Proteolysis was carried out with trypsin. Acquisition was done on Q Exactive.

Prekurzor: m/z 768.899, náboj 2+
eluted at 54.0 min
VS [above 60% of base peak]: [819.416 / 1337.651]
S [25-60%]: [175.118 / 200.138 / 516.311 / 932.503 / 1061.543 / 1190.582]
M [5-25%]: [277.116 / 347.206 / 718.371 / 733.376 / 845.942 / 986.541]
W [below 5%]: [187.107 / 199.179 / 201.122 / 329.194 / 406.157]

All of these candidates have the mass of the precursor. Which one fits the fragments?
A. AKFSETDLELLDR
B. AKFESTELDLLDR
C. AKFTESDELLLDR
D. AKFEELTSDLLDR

Final answer: D, AKFEELTSDLLDR.

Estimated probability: 99%
Fragment ions:
175.12,y1
200.14,b2
277.12,int FE
329.19,b3-H2O
347.21,b3
406.16,int FEE
516.31,y4
718.37,b6
733.38,y12++
819.42,b7
932.50,y8
1061.54,y9
1190.58,y10
1337.65,y11